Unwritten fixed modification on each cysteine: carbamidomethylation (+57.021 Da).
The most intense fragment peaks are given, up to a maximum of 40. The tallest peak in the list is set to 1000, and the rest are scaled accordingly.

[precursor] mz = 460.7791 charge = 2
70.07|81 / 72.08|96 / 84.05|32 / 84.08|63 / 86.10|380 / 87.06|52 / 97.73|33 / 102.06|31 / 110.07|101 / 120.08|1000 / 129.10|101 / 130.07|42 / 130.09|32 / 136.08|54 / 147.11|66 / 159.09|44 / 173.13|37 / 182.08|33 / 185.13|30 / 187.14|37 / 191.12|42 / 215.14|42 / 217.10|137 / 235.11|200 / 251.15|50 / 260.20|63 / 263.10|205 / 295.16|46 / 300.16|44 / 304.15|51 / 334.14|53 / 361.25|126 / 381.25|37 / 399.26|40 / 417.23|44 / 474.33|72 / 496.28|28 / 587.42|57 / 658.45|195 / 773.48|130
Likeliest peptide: FDALITLK, probability 99%
PTMs: none
Calculated monoisotopic mass: 919.5379 Da
Mass error: +6.3 ppm
Share of listed intensity explained: 73%
Backbone bonds with an ion: 7 of 7
Protein match: Gelsolin-like domain-containing protein (NEMVEDRAFT_v1g98719, A7RZ87)
Position in protein: 146-153
Species: Nematostella vectensis
Neutral mass: 919.544 Da
Peptide ends: one end was not made by the enzyme
Explained peaks:
70.07|81 (n/a) / 72.08|96 (n/a) / 84.05|32 (n/a) / 84.08|63 (immonium K-NH3) / 86.10|380 (immonium L/I) / 87.06|52 (n/a) / 97.73|33 (n/a) / 102.06|31 (n/a) / 110.07|101 (n/a) / 120.08|1000 (immonium F) / 129.10|101 (y1-H2O) / 130.07|42 (n/a) / 130.09|32 (y1-NH3) / 136.08|54 (n/a) / 147.11|66 (y1) / 159.09|44 (n/a) / 173.13|37 (n/a) / 182.08|33 (n/a) / 185.13|30 (internal-AL) / 187.14|37 (internal-IT-CO) / 191.12|42 (n/a) / 215.14|42 (internal-IT) / 217.10|137 (n/a) / 235.11|200 (a2) / 251.15|50 (n/a) / 260.20|63 (y2) / 263.10|205 (b2) / 295.16|46 (n/a) / 300.16|44 (internal-DAL) / 304.15|51 (n/a) / 334.14|53 (b3) / 361.25|126 (y3) / 381.25|37 (n/a) / 399.26|40 (internal-ALIT) / 417.23|44 (n/a) / 474.33|72 (y4) / 496.28|28 (n/a) / 587.42|57 (y5) / 658.45|195 (y6) / 773.48|130 (y7)

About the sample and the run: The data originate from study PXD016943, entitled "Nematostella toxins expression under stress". This one is from Nematostella vectensis. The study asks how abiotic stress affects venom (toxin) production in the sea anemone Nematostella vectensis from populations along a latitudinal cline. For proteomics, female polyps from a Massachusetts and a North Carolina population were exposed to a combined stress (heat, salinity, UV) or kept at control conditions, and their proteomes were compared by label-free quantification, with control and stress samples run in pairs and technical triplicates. Sample details: material: whole polyps (3 females pooled); strain: North Carolina population; treatment: control (20 °C, normal conditions). The digestion used trypsin. Instrument and fragmentation method: Q Exactive, HCD.